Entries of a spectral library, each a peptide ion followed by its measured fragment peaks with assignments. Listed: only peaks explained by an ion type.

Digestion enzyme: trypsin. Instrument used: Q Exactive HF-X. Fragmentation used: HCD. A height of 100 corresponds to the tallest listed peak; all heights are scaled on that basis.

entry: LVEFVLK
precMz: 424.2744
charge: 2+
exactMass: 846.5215
peaks:
  120.083: 37  # immonium F
  129.104: 20  # y1-H2O
  130.088: 11  # y1-NH3
  147.115: 30  # y1
  185.167: 100  # a2
  213.163: 31  # b2
  260.199: 5  # y2
  342.206: 13  # b3
  461.281: 5  # a4
  489.274: 12  # b4
  506.340: 17  # y4
  588.345: 4  # b5
  617.379: 16  # y5-H2O
  635.385: 89  # y5
  734.455: 55  # y6
Match probability: 95%

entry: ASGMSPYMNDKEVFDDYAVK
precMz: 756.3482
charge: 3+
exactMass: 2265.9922
peaks:
  104.055: 35  # immonium M
  120.083: 14  # immonium F
  129.104: 26  # y1-H2O
  130.088: 14  # y1-NH3
  131.083: 45  # a2
  136.078: 18  # immonium Y
  141.068: 11  # b2-H2O
  147.115: 35  # y1
  159.079: 45  # b2
  161.076: 8  # int GM-CO
  189.072: 11  # int GM
  198.090: 65  # b3-H2O
  216.101: 37  # b3
  219.084: 8  # int MS
  233.131: 11  # int PY-CO
  246.092: 8  # int MN
  246.184: 21  # y2
  261.127: 15  # int PY
  276.105: 19  # int SGM
  317.223: 12  # y3
  319.147: 12  # a4
  347.144: 9  # b4
  348.158: 7  # int SPY
  358.175: 11  # int NDK
  363.138: 6  # int SGMS
  416.165: 10  # b5-H2O
  434.177: 13  # b5
  595.319: 14  # y5
  621.241: 8  # int PYMND
  710.346: 14  # y6
  721.848: 9  # y12^2+
  787.373: 16  # y13^2+
  857.418: 25  # y7
  868.907: 15  # y14^2+
  908.923: 11  # y15-NH3^2+
  917.434: 100  # y15^2+
  951.936: 7  # y16-H2O^2+
  952.448: 11  # y16-NH3^2+
  956.486: 14  # y8
  960.953: 71  # y16^2+
  1026.467: 8  # y17^2+
  1054.986: 30  # y18^2+
  1085.533: 15  # y9
  1098.509: 9  # y19^2+
  1213.631: 9  # y10
  1442.686: 8  # y12
  1573.724: 5  # y13
Match probability: 99%

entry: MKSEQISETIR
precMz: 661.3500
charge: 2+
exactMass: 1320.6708
peaks:
  101.073: 2  # immonium Q
  104.055: 8  # immonium M
  158.095: 2  # y1-NH3
  175.121: 13  # y1
  217.085: 2  # int SE
  242.136: 1  # b2-H2O
  243.119: 5  # b2-NH3
  260.146: 27  # b2
  288.207: 2  # y2
  329.168: 3  # b3-H2O
  345.144: 4  # int SEQ
  347.178: 7  # b3
  389.255: 6  # y3
  448.230: 1  # a4
  458.221: 3  # b8-H2O^2+
  476.225: 3  # b4
  518.304: 3  # y4
  586.823: 2  # y10-H2O^2+
  595.830: 26  # y10^2+
  604.284: 3  # b5
  605.334: 27  # y5
  652.348: 9  # p-H2O^2+
  717.370: 4  # b6
  718.418: 20  # y6
  829.454: 2  # y7-NH3
  846.479: 20  # y7
  957.511: 1  # y8-H2O
  975.523: 18  # y8
  1034.490: 1  # b9
  1044.547: 6  # y9-H2O
  1045.536: 3  # y9-NH3
  1062.556: 100  # y9
  1190.651: 4  # y10
Match probability: 99%

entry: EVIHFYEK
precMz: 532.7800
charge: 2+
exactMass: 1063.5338
peaks:
  102.057: 22  # a1
  110.073: 48  # immonium H
  120.082: 14  # immonium F
  129.104: 88  # y1-H2O
  130.088: 53  # y1-NH3
  136.078: 35  # immonium Y
  147.115: 73  # y1
  201.126: 100  # a2
  211.111: 15  # b2-H2O
  223.158: 5  # int IH-CO
  229.121: 44  # b2
  240.137: 12  # b4^2+
  251.153: 16  # int IH
  258.148: 24  # y2-H2O
  276.159: 21  # y2
  283.148: 7  # int FY-CO
  285.138: 17  # y4-NH3^2+
  311.143: 5  # int FY
  362.181: 45  # y5^2+
  398.223: 14  # int IHF
  418.725: 23  # y6^2+
  439.224: 24  # y3
  448.204: 7  # int HFY
  461.257: 24  # b4-H2O
  468.260: 9  # y7^2+
  479.270: 9  # b4
  523.776: 54  # p-H2O^2+
  561.293: 5  # int IHFY
  577.244: 13  # int HFYE
  586.294: 49  # y4
  608.327: 18  # b5-H2O
  626.333: 8  # b5
  705.342: 6  # y5-H2O
  723.355: 54  # y5
  771.393: 11  # b6-H2O
  789.410: 7  # b6
  836.440: 41  # y6
  900.436: 10  # b7-H2O
  918.456: 10  # b7
Match probability: 99%

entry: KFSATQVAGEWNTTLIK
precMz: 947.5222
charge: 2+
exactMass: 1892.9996
peaks:
  120.083: 17  # immonium F
  129.104: 100  # y1-H2O
  130.088: 19  # y1-NH3
  147.115: 57  # y1
  260.201: 44  # y2
  276.175: 21  # b2
  356.198: 13  # int QVAG
  373.286: 19  # y3
  388.188: 12  # int SATQ
  434.248: 11  # b4
  474.336: 11  # y4
  535.293: 14  # b5
  660.337: 12  # b12^2+
  663.354: 20  # b6
  701.851: 11  # b13-H2O^2+
  710.856: 13  # b13^2+
  752.377: 23  # b14-H2O^2+
  761.377: 10  # b14^2+
  762.427: 36  # b7
  801.425: 53  # y15-NH3^2+
  833.465: 27  # b8
  875.513: 21  # y7
  938.517: 39  # p-H2O^2+
  939.010: 58  # p-NH3^2+
  1019.533: 24  # b10
  1061.581: 50  # y9
  1132.613: 73  # y10
  1205.606: 17  # b11
  1231.687: 36  # y11
  1359.749: 18  # y12
  1460.791: 17  # y13
  1618.866: 23  # y15
Match probability: 99%